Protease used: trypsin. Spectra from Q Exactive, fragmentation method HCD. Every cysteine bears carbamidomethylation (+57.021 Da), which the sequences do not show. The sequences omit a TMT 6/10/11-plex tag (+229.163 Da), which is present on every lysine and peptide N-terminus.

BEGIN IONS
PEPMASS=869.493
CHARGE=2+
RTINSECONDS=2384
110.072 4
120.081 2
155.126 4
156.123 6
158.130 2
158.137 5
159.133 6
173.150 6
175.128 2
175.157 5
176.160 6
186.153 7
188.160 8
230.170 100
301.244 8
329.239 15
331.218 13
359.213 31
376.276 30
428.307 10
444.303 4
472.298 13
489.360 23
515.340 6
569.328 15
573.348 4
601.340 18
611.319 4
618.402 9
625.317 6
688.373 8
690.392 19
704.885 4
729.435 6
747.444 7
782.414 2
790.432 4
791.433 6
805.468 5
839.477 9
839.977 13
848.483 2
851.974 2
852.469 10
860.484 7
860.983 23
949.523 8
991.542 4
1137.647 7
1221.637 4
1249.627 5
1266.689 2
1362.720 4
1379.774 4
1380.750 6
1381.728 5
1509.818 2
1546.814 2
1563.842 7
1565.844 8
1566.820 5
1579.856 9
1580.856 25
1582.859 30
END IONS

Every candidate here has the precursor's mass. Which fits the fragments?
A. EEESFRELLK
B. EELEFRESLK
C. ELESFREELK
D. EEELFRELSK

ELESFREELK, candidate C. A count of matched b and y ions gives 9 for A, 11 for B, 17 for C and 5 for D.

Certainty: confident, 99%
Fragment assignments:
  376.28 y1
  489.36 y2
  618.40 y3
  747.44 y4
  1137.65 y7
  569.33 y7^2+
  1266.69 y8
  1379.77 y9
  690.39 y9^2+
  359.21 b1
  472.30 b2
  601.34 b3
  688.37 b4
  991.54 b6
  1249.63 b8
  625.32 b8^2+
  1362.72 b9
  729.44 y4-18
  331.22 a1
  444.30 a2
  573.35 a3
  1221.64 a8
  860.48 parent-18^2+
  860.98 parent-17^2+
  120.08 immonium F
  230.17 whole tag